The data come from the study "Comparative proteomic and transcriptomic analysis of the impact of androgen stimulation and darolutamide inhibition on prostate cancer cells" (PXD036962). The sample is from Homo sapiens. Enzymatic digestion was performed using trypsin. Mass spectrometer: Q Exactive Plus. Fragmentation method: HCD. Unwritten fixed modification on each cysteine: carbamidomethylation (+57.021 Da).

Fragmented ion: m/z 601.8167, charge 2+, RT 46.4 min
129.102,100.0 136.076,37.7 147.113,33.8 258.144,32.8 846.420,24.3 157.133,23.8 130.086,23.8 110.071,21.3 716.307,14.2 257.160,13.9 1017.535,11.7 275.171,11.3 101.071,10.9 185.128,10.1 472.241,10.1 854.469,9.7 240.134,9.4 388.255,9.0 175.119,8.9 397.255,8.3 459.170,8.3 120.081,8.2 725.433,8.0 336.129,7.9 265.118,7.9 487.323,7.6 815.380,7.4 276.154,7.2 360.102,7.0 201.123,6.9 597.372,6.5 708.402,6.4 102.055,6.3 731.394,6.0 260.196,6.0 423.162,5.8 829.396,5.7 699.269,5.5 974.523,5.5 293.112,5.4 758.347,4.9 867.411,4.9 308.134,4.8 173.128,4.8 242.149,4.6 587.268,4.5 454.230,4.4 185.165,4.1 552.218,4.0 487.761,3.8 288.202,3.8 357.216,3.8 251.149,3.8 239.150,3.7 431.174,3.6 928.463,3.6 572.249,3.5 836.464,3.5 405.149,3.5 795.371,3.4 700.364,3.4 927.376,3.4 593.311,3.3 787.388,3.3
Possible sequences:
1) [Formyl]-SLKDEDVLQK (strong, 90%)
Intensity explained: 56%
Backbone bonds with an ion: 7 of 9
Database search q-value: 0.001
Annotation: 101.071 immonium Q, 102.055 immonium E, 129.102 y(1)-H2O, 130.086 y(1)-NH3, 147.113 y(1), 201.123 a(2), 257.160 y(2)-H2O, 258.144 y(2)-NH3, 275.171 y(2), 357.216 b(3), 360.102 int(DED), 388.255 y(3), 454.230 b(4)-H2O, 459.170 int(DEDV), 472.241 b(4), 487.323 y(4), 487.761 y(8)++, 716.307 b(6), 731.394 y(6), 787.388 a(7), 815.380 b(7), 829.396 y(7)-NH3, 846.420 y(7), 928.463 b(8), 974.523 y(8)